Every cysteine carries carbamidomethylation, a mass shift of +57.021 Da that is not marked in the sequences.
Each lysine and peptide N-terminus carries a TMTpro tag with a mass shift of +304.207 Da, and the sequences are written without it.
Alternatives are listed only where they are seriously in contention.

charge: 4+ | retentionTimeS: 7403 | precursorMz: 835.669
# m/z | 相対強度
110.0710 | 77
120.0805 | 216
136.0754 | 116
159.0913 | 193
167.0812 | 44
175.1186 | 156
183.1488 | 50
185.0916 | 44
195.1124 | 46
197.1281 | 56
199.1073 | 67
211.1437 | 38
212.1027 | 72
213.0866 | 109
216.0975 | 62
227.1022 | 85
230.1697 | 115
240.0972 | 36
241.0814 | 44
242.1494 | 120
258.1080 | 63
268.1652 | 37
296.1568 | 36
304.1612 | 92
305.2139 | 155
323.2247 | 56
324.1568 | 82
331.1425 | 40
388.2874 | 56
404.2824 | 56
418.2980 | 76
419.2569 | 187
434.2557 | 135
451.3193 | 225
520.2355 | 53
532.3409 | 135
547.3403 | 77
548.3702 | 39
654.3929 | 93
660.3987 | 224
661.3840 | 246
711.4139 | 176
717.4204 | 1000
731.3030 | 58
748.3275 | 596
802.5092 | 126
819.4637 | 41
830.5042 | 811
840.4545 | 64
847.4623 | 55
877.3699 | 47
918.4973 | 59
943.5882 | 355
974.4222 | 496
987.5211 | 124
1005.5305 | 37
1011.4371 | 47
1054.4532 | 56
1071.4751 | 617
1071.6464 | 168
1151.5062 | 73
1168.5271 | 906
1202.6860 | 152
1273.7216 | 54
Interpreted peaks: 175.1186 -> y1, 185.0916 -> PD-CO internal, 195.1124 -> PP internal, 199.1073 -> EP-CO internal, 213.0866 -> PD internal, 216.0975 -> SQ internal, 227.1022 -> EP internal, 240.0972 -> QE-H2O internal, 242.1494 -> LQ internal, 258.1080 -> QE internal, 304.1612 -> y2, 305.2139 -> tag ion, 324.1568 -> PPE internal, 331.1425 -> QMA internal, 419.2569 -> b1, 520.2355 -> y4, 532.3409 -> b2, 660.3987 -> b3, 717.4204 -> b4, 731.3030 -> y6-NH3, 748.3275 -> y6, 802.5092 -> a5, 830.5042 -> b5, 877.3699 -> y7, 943.5882 -> b6, 974.4222 -> y8, 1054.4532 -> y9-NH3, 1071.4751 -> y9, 1071.6464 -> b7, 1151.5062 -> y10-NH3, 1168.5271 -> y10, 1202.6860 -> b8, 1273.7216 -> b9
Interpretation: NLQGLLQMAITAGSQEPDPPPEPMSEER - 0.99
Modifications: only the fixed ones | Formula: C136[13C]7H232N36[15N]2O49S2 | Theoretical neutral mass: 3338.6447 Da | Explained intensity: 73% | Bonds covered: 17 of 27 | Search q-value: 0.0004 | Protein's organism: Mus musculus | Residues whose order the peaks leave open: I10-D18, P23-M24, S25-E26

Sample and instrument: The sample is from Mus musculus. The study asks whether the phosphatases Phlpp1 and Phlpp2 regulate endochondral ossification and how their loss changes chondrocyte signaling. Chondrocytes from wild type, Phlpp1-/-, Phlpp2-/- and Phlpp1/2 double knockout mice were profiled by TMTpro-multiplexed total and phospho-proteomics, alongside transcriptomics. Recorded for this sample: material: chondrocytes; extract: total protein (unenriched); fraction: 01. Digest: trypsin. The instrument was Orbitrap Fusion Lumos.